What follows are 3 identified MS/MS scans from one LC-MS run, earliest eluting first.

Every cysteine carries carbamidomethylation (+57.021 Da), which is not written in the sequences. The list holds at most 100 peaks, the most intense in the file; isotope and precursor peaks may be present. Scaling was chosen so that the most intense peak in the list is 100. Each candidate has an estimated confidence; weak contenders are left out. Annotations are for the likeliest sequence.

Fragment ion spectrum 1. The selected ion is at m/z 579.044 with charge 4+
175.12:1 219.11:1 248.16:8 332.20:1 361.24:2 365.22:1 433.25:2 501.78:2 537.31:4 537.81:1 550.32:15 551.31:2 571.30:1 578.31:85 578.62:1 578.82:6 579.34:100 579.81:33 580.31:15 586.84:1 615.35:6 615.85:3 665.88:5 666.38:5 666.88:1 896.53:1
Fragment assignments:
501.78  y8^2+
537.31  y9^2+
537.81  y9^2+ isotope
586.84  y10^2+
615.35  y11^2+
615.85  y11^2+ isotope
665.88  y12^2+
666.38  y12^2+ isotope
666.88  y12^2+ 2nd isotope
Proposed sequence: ICHLNNCATGVATQNDKLRK
Estimated probability: 90%
Modifications: only the fixed ones | Protein: Glutamate synthase [NADPH] large chain (gltB, Q88CV4)

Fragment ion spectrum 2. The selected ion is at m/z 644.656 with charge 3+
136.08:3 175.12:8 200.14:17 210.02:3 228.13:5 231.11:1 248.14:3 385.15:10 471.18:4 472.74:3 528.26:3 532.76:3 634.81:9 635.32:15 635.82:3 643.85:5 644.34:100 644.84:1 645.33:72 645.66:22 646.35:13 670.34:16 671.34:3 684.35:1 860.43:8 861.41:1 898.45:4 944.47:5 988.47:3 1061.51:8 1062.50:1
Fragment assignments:
136.08  immonium Y
175.12  y1
472.74  y7^2+
528.26  y8-17^2+
684.35  y5
860.43  b8
944.47  y7
988.47  b9
Proposed sequence: AALRGEFDQPYMHQLR
Estimated probability: 90%
Modifications: none | Protein: Uracil-DNA glycosylase (ung, Q88N05)

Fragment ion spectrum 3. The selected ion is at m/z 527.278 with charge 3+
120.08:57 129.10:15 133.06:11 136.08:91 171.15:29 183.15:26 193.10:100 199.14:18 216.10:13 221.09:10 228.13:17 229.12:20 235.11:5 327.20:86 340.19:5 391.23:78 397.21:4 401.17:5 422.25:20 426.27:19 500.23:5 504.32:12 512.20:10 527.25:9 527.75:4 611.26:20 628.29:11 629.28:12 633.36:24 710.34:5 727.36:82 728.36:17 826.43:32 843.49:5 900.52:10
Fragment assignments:
120.08  immonium F
129.10  y1-18
136.08  immonium Y
193.10  a2
216.10  int. SQ
221.09  b2
340.19  int. PIE
391.23  y3
397.21  int. GPIE
422.25  y7^2+
504.32  y4
633.36  y5
843.49  y7
900.52  y8
Proposed sequence: GYMSQLGPIEIPFK
Estimated probability: 90%
Modifications: none | Protein: Chorismate synthase (aroC, Q88LU7)

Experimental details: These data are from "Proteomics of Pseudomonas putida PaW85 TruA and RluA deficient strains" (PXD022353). organism=Pseudomonas putida KT2440. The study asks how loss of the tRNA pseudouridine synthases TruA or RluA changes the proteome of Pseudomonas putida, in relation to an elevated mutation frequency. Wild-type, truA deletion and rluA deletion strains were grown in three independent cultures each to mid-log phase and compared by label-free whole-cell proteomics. Sample details: strain: PaW85 (KT2440 isogenic); material: whole cells; genotype: wild type; medium: M9 glucose + casamino acids; time: mid-log phase. Proteins were cut into peptides with trypsin. The instrument was LTQ Orbitrap XL.